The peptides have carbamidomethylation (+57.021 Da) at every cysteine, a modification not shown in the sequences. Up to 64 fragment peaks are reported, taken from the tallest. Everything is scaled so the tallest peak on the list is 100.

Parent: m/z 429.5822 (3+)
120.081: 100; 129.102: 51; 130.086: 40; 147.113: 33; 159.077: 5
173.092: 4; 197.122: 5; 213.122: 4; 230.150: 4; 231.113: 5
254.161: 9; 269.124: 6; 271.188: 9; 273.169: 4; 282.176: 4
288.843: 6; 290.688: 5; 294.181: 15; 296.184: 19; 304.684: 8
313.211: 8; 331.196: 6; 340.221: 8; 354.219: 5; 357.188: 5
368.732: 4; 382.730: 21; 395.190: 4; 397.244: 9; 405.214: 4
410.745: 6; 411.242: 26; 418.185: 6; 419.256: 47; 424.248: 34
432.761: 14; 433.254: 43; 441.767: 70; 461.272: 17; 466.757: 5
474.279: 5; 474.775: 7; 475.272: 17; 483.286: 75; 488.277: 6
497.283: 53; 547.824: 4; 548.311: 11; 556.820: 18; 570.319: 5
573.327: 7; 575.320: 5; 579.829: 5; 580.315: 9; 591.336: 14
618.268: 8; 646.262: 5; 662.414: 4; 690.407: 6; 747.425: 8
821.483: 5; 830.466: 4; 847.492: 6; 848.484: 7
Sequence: RRPPTVGTQFK, confident
Theoretical neutral mass: 1285.7255 Da | Precursor mass error: -0.6 ppm | Measured neutral mass: 1285.725 Da
Peak labels: y1+ (147.113) | y2+ (294.181) | y5+ (580.315) | b2+ (313.211) | b4++ (254.161) | b5++ (304.684) | b6++ (354.219) | b7++ (382.730) | b8++ (433.254) | b9++ (497.283) | y1-H2O+ (129.102) | y1-NH3+ (130.086) | y3-NH3+ (405.214) | y10-H2O++ (556.820) | b2-NH3+ (296.184) | b3-NH3++ (197.122) | b5-NH3+ (591.336) | b6-NH3+ (690.407) | b7-NH3+ (747.425) | b8-H2O+ (847.492) | b8-H2O++ (424.248) | b9-H2O++ (488.277) | int(GT) (159.077) | Imm-F (120.081)

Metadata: Recorded for this sample: run type: standard. Fragmentation used: HCD. Origin: chemical peptide synthesis.